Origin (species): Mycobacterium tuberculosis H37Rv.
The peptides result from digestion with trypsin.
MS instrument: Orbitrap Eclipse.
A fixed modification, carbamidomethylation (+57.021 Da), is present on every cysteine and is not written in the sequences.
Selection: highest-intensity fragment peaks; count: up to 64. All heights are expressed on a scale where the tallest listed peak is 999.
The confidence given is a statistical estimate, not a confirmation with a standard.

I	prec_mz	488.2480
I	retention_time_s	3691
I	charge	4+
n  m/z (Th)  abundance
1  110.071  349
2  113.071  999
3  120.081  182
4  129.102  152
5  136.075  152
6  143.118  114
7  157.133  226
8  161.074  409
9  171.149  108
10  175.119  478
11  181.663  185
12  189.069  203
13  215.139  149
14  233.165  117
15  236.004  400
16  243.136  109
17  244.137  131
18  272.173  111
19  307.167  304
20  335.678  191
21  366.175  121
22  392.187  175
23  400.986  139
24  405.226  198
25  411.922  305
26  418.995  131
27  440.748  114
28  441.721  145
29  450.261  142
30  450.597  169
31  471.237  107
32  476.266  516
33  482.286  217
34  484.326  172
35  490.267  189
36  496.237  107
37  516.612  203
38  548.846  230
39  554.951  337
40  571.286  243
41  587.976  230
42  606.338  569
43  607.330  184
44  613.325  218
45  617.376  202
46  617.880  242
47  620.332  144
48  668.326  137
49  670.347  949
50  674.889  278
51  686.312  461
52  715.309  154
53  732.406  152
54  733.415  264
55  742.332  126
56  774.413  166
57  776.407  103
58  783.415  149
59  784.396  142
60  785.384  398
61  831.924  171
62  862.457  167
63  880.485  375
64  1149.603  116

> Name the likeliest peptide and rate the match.
1. GMVDTSRPEPPIGHAMVR (very high, 99%)

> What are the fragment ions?
110.071: Imm-H, 161.074: a2, 175.119: y1, 189.069: b2, 307.167: y5^2+, 335.678: y6^2+, 405.226: y3, 440.748: y8^2+, 476.266: y4, 516.612: y14^3+, 554.951: y15^3+, 587.976: y16^3+, 613.325: y5, 670.347: y6, 774.413: y14^2+, 831.924: y15^2+, 880.485: y8